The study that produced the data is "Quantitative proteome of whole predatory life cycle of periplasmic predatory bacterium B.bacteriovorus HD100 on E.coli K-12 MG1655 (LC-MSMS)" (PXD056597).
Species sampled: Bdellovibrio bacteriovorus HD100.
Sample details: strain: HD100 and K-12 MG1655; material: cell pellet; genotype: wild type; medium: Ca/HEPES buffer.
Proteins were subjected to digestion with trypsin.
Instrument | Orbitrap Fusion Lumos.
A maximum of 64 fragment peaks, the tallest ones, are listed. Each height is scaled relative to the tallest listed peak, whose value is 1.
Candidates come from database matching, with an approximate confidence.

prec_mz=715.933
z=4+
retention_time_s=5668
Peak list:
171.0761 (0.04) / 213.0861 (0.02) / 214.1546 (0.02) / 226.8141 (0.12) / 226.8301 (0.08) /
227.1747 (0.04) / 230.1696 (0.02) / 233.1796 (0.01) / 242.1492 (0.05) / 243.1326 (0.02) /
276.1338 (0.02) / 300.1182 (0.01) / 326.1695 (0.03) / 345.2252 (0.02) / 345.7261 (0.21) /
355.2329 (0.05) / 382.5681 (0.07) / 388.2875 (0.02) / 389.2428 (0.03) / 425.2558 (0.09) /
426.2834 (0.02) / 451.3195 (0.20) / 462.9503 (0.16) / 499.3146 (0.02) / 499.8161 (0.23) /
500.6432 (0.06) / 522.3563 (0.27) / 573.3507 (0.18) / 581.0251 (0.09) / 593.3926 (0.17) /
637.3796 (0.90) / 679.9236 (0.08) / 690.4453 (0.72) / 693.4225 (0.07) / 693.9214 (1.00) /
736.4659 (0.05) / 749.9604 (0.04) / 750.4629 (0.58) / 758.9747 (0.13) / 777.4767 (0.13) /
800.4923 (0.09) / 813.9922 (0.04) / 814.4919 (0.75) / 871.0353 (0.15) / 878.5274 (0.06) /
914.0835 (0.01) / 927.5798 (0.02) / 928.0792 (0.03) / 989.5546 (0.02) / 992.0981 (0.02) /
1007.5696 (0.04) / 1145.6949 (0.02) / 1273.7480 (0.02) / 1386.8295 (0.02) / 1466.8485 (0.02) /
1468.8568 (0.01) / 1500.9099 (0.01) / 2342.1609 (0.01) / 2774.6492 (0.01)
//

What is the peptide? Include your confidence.
(+304.21)-K(+304.21)GGFFQLLQLLETSPAAK(+304.21) (confident, 99%)

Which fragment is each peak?
| m/z | ion |
|---|---|
| 451.32 | y1 |
| 522.36 | y2 |
| 593.39 | y3 |
| 690.45 | y4 |
| 345.73 | y4++ |
| 777.48 | y5 |
| 389.24 | y5++ |
| 878.53 | y6 |
| 1007.57 | y7 |
| 426.28 | b3++ |
| 499.82 | b4++ |
| 1145.69 | b5 |
| 573.35 | b5++ |
| 1273.75 | b6 |
| 637.38 | b6++ |
| 1386.83 | b7 |
| 693.92 | b7++ |
| 750.46 | b8++ |
| 814.49 | b9++ |
| 871.04 | b10++ |
| 927.58 | b11++ |
| 992.10 | b12++ |
| 989.55 | y7-H2O |
| 214.15 | int. QL-CO |
| 227.17 | int. LL |
| 242.15 | int. QL |
| 243.13 | int. LE |
| 276.13 | int. FQ |
| 355.23 | int. QLL |
| 928.08 | b11++ isotope |

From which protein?
Flagellar motor switch protein FliG C-terminal domain-containing protein (B9G79_14110, A0A1Z3NB04), residues 10 to 27.

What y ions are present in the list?
y1, y2, y3, y4, y5, y6 and y7.

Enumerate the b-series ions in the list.
b3, b4, b5, b6, b7, b8, b9, b10, b11 and b12.

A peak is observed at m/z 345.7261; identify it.
You are looking at y4++ at m/z 345.7261, which corresponds to the last 4 residues (PAAK), charge 2+.